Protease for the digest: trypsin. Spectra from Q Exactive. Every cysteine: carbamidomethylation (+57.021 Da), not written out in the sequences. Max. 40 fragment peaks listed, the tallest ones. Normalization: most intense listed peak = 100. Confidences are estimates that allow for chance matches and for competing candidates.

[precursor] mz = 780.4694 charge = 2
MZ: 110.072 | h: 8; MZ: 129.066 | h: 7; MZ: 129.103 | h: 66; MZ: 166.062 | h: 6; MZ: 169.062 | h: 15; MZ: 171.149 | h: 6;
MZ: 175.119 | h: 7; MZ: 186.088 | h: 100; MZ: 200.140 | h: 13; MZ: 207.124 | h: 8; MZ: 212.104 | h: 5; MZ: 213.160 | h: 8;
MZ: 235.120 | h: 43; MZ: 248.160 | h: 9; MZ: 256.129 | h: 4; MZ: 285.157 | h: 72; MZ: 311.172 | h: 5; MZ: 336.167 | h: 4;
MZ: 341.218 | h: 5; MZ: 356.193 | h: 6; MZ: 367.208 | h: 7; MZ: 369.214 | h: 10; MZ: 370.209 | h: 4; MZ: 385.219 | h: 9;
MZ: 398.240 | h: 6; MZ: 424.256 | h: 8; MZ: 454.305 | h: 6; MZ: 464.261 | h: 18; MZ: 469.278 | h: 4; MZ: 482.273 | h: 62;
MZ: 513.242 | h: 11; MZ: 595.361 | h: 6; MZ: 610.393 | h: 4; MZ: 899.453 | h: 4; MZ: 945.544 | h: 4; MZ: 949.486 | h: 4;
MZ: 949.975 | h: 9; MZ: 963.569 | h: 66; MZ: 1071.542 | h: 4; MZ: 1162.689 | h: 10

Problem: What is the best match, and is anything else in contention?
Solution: GQVLAKPGTILPHTK (secure, 99%)

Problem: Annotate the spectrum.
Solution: 186.09 b2 | 285.16 b3 | 963.57 y9 | 129.10 y1-H2O | 482.27 y4 | 235.12 PH internal | 464.26 y4-H2O | 169.06 b2-NH3 | 200.14 AK internal | 369.21 PGTI internal | 1162.69 y11 | 385.22 y3 | 248.16 y2 | 207.12 PH-CO internal | 213.16 VL internal | 110.07 imm(H) | 367.21 y3-H2O | 398.24 b4 | 595.36 y5 | 341.22 QVL internal | 945.54 y9-H2O | 469.28 b5 | 336.17 PHT internal | 256.13 PGT internal